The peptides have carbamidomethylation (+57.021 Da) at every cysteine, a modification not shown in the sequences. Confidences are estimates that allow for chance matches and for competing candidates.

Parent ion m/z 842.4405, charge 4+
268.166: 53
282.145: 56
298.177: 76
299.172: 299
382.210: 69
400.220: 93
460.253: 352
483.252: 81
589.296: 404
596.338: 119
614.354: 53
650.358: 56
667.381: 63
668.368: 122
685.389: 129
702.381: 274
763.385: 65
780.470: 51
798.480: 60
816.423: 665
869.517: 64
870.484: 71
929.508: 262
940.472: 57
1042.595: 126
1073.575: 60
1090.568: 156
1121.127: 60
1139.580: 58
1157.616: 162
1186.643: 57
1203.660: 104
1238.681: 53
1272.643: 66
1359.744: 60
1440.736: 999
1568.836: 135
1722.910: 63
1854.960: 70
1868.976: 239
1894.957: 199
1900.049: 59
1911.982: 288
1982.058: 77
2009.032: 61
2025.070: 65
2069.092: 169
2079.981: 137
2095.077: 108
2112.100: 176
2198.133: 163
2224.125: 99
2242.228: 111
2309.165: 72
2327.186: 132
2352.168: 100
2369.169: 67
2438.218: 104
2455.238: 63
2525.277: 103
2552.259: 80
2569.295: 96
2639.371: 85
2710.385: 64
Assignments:
ion	m/z
y_4	460.25
y_5 +E	589.30
y_6 +L	702.38
y_7 +N	816.42
y_8 +L	929.51
y_9 +L	1042.60
y_10 +D	1157.62
y_11 +D	1272.64
y_13 +PA	1440.74
y_14 +K	1568.84
y_16 +DK(+43.01)	1854.96
y_17 +G	1911.98
y_18 +L	2025.07
y_19 +S	2112.10
y_23	2569.30
b_3 +NAL	299.17
b_4 +T	400.22
b_6 +TL	614.35
b_7 +A	685.39
b_8 +L	798.48
b_9 +A	869.52
y_15-NH3	1722.91
y_17-NH3	1894.96
y_20-NH3	2224.13
y_21-H2O	2352.17
y_23-NH3	2552.26
b_3-NH3	282.15
b_4-H2O	382.21
b_6-H2O	596.34
b_7-H2O	667.38
b_7-NH3	668.37
b_8-H2O	780.47
Ranking:
1) NALTTLALAQEESLGDK(+43.01)KPADDLLNLEGLDR, 0.70
2) NALTTLALAQEESLGDKK(+43.01)PADDLLNLEGLDR, 0.15
Positional isomers that this scan does not fully resolve.

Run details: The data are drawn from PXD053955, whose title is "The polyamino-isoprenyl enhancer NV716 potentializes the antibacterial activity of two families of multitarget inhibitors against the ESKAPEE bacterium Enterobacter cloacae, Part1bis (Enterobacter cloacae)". Taxon: Enterobacter cloacae. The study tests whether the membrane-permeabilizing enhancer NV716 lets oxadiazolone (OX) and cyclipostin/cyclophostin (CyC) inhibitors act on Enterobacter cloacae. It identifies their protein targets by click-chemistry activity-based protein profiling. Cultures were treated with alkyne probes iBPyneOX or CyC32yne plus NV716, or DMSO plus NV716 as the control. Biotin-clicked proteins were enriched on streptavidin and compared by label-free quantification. Sample details: strain: ATCC 23355; material: cell lysate; extract: streptavidin enrichment of click-labelled proteins. Digested with trypsin. Instrument: Q Exactive Plus. Fragment peaks have been charge-reduced to 1+ wherever their charge could be determined.